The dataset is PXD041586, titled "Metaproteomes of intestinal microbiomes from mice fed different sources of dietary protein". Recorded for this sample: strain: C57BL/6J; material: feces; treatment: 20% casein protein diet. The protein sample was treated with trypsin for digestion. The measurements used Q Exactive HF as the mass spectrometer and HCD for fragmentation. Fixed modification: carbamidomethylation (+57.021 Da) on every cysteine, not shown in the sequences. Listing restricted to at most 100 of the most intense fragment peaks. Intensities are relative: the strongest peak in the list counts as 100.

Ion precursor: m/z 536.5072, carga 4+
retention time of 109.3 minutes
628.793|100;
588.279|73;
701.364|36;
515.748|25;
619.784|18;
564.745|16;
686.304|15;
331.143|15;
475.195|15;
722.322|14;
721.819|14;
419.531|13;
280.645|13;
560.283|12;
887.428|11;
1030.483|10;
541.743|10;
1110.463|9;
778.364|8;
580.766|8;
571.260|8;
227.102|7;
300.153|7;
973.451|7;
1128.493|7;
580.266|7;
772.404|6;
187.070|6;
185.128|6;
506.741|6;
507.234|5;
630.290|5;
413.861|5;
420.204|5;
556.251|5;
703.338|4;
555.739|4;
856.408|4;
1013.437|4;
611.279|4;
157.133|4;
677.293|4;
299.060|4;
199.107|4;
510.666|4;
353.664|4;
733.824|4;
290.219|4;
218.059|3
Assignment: KECGILADPEGPFRECHK
Confidence: 0.90
Mods: only the fixed ones
Calculated monoisotopic mass: 2141.9986 Da
Precursor mass error: +0.5 ppm
Source protein: Mucin-2 (Fcgbp, E9Q9C6)
Protein positions: 647-664
Neutral mass: 2142.000 Da
Fragment assignments: 973.451 -> y7; 1030.483 -> y8; 515.748 -> y8++; 580.266 -> y9++; 628.793 -> y10++; 419.531 -> y10+++; 686.304 -> y11++; 721.819 -> y12++; 778.364 -> y13++; 475.195 -> b4; 588.279 -> b5; 701.364 -> b6; 772.404 -> b7; 887.428 -> b8; 506.741 -> y8-H2O++; 507.234 -> y8-NH3++; 619.784 -> y10-H2O++; 677.293 -> y11-H2O++; 571.260 -> b5-NH3; 560.283 -> a5; 157.133 -> LA-CO internal; 185.128 -> LA internal; 187.070 -> AD internal; 199.107 -> PE-CO internal; 218.059 -> CG internal; 227.102 -> PE internal; 300.153 -> LAD internal; 331.143 -> CGI internal; 580.766 -> y9++ M+1; 722.322 -> y12++ M+1